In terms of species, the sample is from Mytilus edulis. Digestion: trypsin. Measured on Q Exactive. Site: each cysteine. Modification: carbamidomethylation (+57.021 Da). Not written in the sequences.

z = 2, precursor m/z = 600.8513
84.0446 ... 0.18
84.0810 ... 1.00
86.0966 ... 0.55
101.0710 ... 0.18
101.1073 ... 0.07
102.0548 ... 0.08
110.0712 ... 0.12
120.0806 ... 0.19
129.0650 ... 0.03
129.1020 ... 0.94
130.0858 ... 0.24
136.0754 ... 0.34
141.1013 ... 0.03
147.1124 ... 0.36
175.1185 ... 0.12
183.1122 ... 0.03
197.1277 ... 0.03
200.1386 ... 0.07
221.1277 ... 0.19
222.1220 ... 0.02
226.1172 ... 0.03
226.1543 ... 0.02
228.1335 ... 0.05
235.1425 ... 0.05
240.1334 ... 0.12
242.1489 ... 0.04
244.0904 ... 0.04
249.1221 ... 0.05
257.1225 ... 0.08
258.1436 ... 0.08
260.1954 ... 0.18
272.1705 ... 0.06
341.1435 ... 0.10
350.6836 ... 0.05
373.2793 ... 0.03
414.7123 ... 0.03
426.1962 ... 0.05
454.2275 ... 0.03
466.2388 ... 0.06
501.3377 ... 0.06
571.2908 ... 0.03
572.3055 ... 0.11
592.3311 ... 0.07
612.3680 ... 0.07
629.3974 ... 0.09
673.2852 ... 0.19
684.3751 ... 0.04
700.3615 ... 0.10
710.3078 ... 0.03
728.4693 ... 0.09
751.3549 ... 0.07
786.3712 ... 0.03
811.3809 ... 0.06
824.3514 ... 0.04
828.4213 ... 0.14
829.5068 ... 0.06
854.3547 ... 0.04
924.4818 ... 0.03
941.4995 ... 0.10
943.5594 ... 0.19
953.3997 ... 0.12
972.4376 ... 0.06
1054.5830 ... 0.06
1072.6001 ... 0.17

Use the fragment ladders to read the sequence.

The precursor appears at m/z 600.8513 with charge 2+; its neutral mass is 1199.688 Da.

We read the y series from the C-terminus, starting from water plus a proton (19.018):
y1 147.1124: +128.0946 = K
y2 260.1954: +113.0830 = L/I
y3 373.2793: +113.0839 = L/I
y4 501.3377: +128.0584 = Q
y5 629.3974: +128.0597 = Q
y6 728.4693: +99.0719 = V
y7 829.5068: +101.0375 = T
y8 943.5594: +114.0526 = N
y9 1072.6001: +129.0407 = E
Going from the last y ion to the whole peptide (MH+): 128.10 = K

Take a proton (1.007) as the start and read the b series from the N-terminus:
b2 258.1436: +257.1363 = possibly A + W, or E + K, or R + T
b(n) 572.3055: +314.1619 = possibly K + W
b(n) 700.3615: +128.0560 = Q
b(n) 828.4213: +128.0598 = Q
b(n) 941.4995: +113.0782 = L/I
b(n) 1054.5830: +113.0835 = L/I
How far from the last b ion to MH+ minus water? 128.10 = K

The spectrum is assigned to KENTVQQLLK, calculated mass 1199.687 Da. Note that the steps do not separate L from I.

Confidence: almost certain, 99%
Peaks accounted for:
84.0446  immonium E-H2O
84.0810  immonium K-NH3
86.0966  immonium L/I
101.0710  immonium Q
101.1073  a_1
102.0548  immonium E
129.1020  y_1-H2O
130.0858  y_1-NH3
147.1124  y_1
240.1334  b_2-H2O
258.1436  b_2
260.1954  y_2
350.6836  b_6++
373.2793  y_3
414.7123  b_7++
501.3377  y_4
572.3055  b_5
592.3311  parent-NH3++
612.3680  y_5-NH3
629.3974  y_5
700.3615  b_6
728.4693  y_6
811.3809  b_7-NH3
828.4213  b_7
829.5068  y_7
924.4818  b_8-NH3
941.4995  b_8
943.5594  y_8
1054.5830  b_9
1072.6001  y_9